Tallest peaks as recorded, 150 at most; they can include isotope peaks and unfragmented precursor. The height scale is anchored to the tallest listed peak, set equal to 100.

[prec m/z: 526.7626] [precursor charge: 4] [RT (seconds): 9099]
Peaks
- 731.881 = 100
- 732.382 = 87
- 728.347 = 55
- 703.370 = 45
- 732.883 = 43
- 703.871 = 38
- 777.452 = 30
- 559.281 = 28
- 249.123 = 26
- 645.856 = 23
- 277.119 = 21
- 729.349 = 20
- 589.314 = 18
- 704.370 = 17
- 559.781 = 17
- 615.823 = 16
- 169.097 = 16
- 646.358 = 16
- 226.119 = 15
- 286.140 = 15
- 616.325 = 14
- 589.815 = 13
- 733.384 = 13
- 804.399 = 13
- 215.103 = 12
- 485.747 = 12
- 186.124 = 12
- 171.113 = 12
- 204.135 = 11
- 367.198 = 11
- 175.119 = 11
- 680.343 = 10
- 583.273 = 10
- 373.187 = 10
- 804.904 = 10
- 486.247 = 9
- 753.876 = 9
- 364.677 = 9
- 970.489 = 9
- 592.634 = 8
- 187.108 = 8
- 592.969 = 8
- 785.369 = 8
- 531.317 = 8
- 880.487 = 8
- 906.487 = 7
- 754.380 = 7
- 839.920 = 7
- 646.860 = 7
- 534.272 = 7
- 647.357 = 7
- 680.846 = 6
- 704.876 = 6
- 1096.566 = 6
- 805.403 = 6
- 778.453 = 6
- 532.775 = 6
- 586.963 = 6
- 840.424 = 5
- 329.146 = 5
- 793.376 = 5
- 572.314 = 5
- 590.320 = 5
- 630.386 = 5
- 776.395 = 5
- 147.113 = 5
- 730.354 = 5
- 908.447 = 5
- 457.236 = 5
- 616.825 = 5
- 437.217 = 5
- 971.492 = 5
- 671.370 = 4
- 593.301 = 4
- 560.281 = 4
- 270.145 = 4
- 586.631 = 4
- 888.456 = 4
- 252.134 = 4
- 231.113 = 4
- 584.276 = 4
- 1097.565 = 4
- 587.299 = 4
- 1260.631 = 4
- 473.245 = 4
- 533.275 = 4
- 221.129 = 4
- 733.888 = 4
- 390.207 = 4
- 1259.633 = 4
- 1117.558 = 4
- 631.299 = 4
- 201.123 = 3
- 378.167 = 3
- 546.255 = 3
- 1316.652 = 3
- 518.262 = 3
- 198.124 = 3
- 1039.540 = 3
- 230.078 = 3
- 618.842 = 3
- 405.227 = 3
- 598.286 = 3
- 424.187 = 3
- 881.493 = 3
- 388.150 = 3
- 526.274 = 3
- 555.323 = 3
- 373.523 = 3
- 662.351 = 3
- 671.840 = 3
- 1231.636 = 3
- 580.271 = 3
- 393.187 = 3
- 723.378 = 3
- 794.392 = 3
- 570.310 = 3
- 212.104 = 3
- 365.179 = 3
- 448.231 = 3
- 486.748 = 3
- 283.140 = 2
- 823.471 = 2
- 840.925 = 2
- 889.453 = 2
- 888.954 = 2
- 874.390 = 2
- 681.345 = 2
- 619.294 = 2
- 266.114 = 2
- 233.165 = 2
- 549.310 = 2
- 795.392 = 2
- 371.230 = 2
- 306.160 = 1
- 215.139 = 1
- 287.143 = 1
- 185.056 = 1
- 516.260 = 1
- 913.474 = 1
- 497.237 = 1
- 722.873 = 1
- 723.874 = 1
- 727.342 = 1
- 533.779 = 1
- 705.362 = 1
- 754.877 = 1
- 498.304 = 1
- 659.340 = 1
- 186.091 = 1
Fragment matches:
- y1, 175.119
- y3, 437.217
- y5, 631.299
- y6, 728.347
- y6^2, 364.677
- y7, 913.474
- y7^2, 457.236
- y8, 970.489
- y8^2, 485.747
- y9, 1117.558
- y9^2, 559.281
- y9^3, 373.187
- y10^2, 615.823
- y11^2, 680.343
- y12^2, 753.876
- y13^2, 804.399
- y14^2, 839.920
- y15^2, 888.456
- y15^3, 592.634
- b2, 215.103
- b3, 329.146
- b5, 497.237
- b6, 598.286
- b8, 874.390
- y7-18^2, 448.231
- y11-17^2, 671.840
- b6-18, 580.271
- b7-18, 727.342
- a2, 187.108
- int PAT-18, 252.134
- int PAT, 270.145
- int NPA, 283.140
- int TFE, 378.167
- int PATFE, 546.255
- int PATFEL, 659.340
- y6^2 13C, 365.179
- y9^3 13C, 373.523
- y8^2 13C, 486.247
- y8^2 13C2, 486.748
- y9^2 13C, 559.781
- y9^2 13C2, 560.281
- y15^3 13C, 592.969
- y15^3 13C2, 593.301
- y10^2 13C, 616.325
- y10^2 13C2, 616.825
- y11^2 13C, 680.846
- y11^2 13C2, 681.345
- y6 13C, 729.349
- y6 13C2, 730.354
- y12^2 13C, 754.380
- y12^2 13C2, 754.877
- y13^2 13C, 804.904
- y13^2 13C2, 805.403
- y14^2 13C, 840.424
- y14^2 13C2, 840.925
- y15^2 13C, 888.954
- y15^2 13C2, 889.453
- y8 13C, 971.492
Best match: VDNPATFELFGK(cam)PGHFDR
Conf.: 0.70

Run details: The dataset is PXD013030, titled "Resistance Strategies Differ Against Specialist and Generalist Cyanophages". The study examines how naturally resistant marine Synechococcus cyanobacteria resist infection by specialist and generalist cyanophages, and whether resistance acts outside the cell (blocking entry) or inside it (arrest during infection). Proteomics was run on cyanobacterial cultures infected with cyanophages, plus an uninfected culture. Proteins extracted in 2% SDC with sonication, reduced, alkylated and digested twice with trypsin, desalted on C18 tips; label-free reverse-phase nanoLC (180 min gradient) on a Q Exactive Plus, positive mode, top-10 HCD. The sample: organism: Synechococcus; treatment: cyanophage infection. The digest was prepared with trypsin. Fragment ions were generated by HCD.